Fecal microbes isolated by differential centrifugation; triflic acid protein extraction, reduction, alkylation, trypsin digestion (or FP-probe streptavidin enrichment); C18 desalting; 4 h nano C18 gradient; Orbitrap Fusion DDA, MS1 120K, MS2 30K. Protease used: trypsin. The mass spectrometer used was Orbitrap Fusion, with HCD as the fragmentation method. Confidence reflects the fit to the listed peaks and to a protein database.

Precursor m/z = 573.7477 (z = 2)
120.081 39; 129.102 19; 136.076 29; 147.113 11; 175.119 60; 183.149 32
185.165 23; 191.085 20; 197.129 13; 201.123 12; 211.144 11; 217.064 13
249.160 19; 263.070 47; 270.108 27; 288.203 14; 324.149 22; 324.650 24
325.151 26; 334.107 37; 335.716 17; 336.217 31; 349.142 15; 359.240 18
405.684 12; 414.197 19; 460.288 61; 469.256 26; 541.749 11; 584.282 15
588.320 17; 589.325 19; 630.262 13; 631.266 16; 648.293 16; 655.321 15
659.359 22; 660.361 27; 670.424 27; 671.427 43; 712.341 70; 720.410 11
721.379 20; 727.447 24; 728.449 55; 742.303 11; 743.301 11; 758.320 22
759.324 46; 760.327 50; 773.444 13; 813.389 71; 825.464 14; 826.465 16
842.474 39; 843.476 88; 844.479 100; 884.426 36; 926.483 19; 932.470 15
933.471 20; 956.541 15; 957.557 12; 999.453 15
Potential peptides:
1. M(+15.99)DATGADFFR - 99%
Molecular formula: C49H71N13O17S | Precursor mass error: -0.3 ppm | Explained intensity: 27% | Cleavages seen: 8 of 9 | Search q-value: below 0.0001 | Measured neutral mass: 1145.481 Da | Residues the ladder does not order: none
Identified fragments:
175.119  y1
469.256  y3
584.282  y4
655.321  y5
712.341  y6
813.389  y7
884.426  y8
999.453  y9
263.070  b2
334.107  b3
270.108  b3-CH4SO
541.749  precursor-CH4SO^2
120.081  imm F